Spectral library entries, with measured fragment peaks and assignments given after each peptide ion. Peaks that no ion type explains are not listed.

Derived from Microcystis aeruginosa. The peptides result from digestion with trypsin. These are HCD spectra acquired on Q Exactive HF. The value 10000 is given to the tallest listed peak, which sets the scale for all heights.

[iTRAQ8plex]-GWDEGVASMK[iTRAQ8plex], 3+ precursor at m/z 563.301
m/z 102.055 intensiteit 1628 [imm E]
m/z 104.053 intensiteit 2500 [imm M]
m/z 159.091 intensiteit 578 [imm W]
m/z 291.682 intensiteit 748 [y2 2+]
m/z 302.096 intensiteit 602 [int(DEG)]
m/z 305.209 intensiteit 2095 [cleaved tag]
m/z 362.231 intensiteit 3866 [b1]
m/z 451.315 intensiteit 10000 [y1]
m/z 520.315 intensiteit 1384 [a2]
m/z 548.311 intensiteit 1785 [b2]
m/z 582.355 intensiteit 2337 [y2]
m/z 663.337 intensiteit 5884 [b3]
m/z 669.388 intensiteit 2875 [y3]
m/z 722.413 intensiteit 484 [y4-H2O]
m/z 740.424 intensiteit 2028 [y4]
m/z 792.378 intensiteit 1924 [b4]
m/z 821.406 intensiteit 623 [a5]
m/z 849.400 intensiteit 8657 [b5]
m/z 920.471 intensiteit 938 [a6]
m/z 948.469 intensiteit 1459 [b6]
m/z 1088.526 intensiteit 528 [b8-H2O]
Confidence: secure, 99%

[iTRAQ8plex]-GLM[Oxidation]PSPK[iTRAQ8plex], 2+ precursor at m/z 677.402
m/z 305.209 intensiteit 3772 [cleaved tag]
m/z 362.232 intensiteit 8269 [b1]
m/z 447.322 intensiteit 4497 [a2]
m/z 451.315 intensiteit 3463 [y1]
m/z 475.316 intensiteit 7531 [b2]
m/z 548.369 intensiteit 10000 [y2]
m/z 558.353 intensiteit 6785 [b3-CH4SO]
m/z 622.350 intensiteit 3827 [b3]
m/z 635.402 intensiteit 1165 [y3]
m/z 645.403 intensiteit 7572 [p-CH4SO 2+]
m/z 732.453 intensiteit 5561 [y4]
m/z 742.435 intensiteit 1267 [b5-CH4SO]
m/z 815.490 intensiteit 1924 [y5-CH4SO]
Confidence: secure, 99%

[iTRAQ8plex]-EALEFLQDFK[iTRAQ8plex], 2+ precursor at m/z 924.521
m/z 101.071 intensiteit 1197 [imm Q]
m/z 305.208 intensiteit 4347 [cleaved tag]
m/z 406.257 intensiteit 1040 [a1]
m/z 434.252 intensiteit 10000 [b1]
m/z 451.315 intensiteit 7092 [y1]
m/z 477.292 intensiteit 1101 [a2]
m/z 505.289 intensiteit 7687 [b2]
m/z 590.375 intensiteit 1383 [a3]
m/z 598.384 intensiteit 4906 [y2]
m/z 618.369 intensiteit 3803 [b3]
m/z 713.412 intensiteit 1197 [y3]
m/z 747.415 intensiteit 6631 [b4]
m/z 841.459 intensiteit 1276 [y4]
m/z 866.488 intensiteit 1009 [a5]
m/z 894.481 intensiteit 3666 [b5]
m/z 1007.568 intensiteit 1958 [b6]
m/z 1101.607 intensiteit 621 [y6]
m/z 1250.652 intensiteit 1977 [b8]
m/z 1414.773 intensiteit 504 [y9]
Confidence: secure, 99%